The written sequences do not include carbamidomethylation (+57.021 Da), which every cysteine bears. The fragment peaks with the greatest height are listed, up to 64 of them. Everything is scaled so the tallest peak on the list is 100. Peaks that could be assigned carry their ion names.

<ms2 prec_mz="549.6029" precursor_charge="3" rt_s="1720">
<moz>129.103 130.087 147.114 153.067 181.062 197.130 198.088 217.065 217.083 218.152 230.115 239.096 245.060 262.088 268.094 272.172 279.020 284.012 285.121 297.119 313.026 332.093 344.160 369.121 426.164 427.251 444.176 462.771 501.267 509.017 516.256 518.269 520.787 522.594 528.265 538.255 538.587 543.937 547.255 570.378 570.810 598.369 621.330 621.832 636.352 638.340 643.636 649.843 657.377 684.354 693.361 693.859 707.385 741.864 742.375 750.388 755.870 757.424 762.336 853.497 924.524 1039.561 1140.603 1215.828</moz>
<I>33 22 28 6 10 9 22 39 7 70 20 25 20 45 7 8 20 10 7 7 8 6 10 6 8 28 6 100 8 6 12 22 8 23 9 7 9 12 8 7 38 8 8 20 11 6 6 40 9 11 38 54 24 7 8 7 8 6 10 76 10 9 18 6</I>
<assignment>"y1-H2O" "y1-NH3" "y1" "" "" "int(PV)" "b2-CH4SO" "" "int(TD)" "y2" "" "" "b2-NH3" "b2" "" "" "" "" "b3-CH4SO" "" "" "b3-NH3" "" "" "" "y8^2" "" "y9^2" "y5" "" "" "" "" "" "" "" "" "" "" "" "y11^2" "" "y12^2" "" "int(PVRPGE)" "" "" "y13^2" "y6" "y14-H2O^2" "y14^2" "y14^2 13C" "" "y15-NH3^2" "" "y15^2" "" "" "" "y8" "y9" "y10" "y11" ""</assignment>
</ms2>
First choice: M(ox)NSGTTDAPVRPGEAK - near certain, 99%
Formula: C66H111N21O26S; Intensity explained: 64%; Bonds covered: 12 of 15; Order taken from the database: P9-V10, P12-E14

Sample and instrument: Source species: Homo sapiens. The fragments were produced by HCD.